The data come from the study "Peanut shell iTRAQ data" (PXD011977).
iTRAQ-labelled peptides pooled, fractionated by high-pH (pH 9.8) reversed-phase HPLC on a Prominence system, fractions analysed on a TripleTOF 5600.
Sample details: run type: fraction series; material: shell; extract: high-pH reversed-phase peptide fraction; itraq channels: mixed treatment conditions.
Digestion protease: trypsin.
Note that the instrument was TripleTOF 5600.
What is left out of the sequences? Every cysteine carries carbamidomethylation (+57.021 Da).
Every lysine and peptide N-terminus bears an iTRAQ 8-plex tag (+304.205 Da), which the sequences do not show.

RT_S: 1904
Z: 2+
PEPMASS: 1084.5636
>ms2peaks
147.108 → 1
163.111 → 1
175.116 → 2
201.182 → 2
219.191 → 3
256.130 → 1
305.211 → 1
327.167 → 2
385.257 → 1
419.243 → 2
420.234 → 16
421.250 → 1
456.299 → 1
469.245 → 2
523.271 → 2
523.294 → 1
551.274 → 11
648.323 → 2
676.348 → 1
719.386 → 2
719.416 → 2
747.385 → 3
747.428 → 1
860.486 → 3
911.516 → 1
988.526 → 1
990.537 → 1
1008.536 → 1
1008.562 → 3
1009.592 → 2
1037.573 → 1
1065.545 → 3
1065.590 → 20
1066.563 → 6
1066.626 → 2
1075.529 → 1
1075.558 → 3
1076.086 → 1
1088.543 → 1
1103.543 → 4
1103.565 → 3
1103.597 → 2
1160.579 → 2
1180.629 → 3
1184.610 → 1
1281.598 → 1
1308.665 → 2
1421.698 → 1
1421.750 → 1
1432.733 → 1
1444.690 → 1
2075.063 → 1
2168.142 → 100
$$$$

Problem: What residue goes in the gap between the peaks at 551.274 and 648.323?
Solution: The gap comes to 97.049. The residue that fits is proline (P), residue mass 97.053.

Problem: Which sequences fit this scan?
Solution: DMPVLQDGPPPGGFAPIR, probability 0.99

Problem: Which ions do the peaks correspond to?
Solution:
y1	175.116
cleaved tag	305.211
y3	385.257
b1	420.234
y4	456.299
a2	523.294
b2	551.274
b3	648.323
b5	860.486
y9	911.516
b6	988.526
y10	1008.562
y11	1065.590
p-H2O++	1075.558
p-NH3++	1076.086
b7	1103.565
b8	1160.579
y12	1180.629
y13	1308.665
y14	1421.750
p	2168.142

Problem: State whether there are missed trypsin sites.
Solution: No.

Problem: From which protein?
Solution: NADH dehydrogenase [ubiquinone] 1 alpha subcomplex subunit 13 (Ahy_B03g062092, A0A444ZT40), residues 17 to 34; the same sequence is also encoded elsewhere (other genes: 1).

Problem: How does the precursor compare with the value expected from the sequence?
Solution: Error -12.7 ppm vs. calculated m/z 1084.5774.